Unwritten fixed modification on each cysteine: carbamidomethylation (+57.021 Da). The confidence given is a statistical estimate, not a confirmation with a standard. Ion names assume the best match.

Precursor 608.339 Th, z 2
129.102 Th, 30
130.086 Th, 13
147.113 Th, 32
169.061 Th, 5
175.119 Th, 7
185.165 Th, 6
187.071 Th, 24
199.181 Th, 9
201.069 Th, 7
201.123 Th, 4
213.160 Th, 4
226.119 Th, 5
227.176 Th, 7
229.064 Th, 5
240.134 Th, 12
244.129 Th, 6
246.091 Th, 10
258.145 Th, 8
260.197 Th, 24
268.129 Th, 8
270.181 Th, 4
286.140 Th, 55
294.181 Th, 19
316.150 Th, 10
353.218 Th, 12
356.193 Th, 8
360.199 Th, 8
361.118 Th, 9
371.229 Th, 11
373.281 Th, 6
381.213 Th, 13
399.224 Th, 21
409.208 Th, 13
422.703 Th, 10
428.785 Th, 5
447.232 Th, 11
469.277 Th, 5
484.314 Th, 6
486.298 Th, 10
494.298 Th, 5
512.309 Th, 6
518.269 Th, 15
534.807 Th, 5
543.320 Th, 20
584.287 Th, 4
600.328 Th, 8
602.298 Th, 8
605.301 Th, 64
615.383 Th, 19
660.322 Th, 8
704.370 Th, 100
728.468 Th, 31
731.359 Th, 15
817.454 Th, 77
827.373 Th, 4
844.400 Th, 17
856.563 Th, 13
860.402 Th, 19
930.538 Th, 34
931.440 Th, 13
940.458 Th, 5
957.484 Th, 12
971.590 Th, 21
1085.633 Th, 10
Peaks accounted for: 175.119 is y1; 360.199 is y4; 447.232 is y5; 518.269 is y6; 605.301 is y7; 704.370 is y8; 817.454 is y9; 930.538 is y10; 187.071 is b2; 286.140 is b3; 399.224 is b4; 512.309 is b5; 534.807 is y12-H2O++; 169.061 is b2-H2O; 268.129 is b3-H2O; 381.213 is b4-H2O; 494.298 is b5-H2O; 258.145 is a3; 371.229 is a4; 484.314 is a5; 185.165 is int VI-CO; 199.181 is int II-CO; 213.160 is int VI; 227.176 is int II; 270.181 is int GVI
Best candidate: EGVIIVSASGGAR - 0.99
Modifications: none
Intensity explained: 52%
Cleavages seen: 9 of 12
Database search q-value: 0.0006
Species: Sulfurospirillum multivorans
Neutral mass: 1214.663 Da
Further peaks fit a co-eluting peptide: GDLAEANWNAR, charge 2, m/z 608.79; its peaks: 660.322 is y5; 731.359 is y6; 860.402 is y7; 931.440 is y8

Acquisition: The study's record names Sulfurospirillum multivorans and Sulfurospirillum cavolei NBRC 109482. Sample conditions: material: cells; extract: crude extract, short SDS gel cleanup. Proteolytic enzyme: trypsin. The spectra come from Orbitrap Fusion, and fragmentation was by HCD.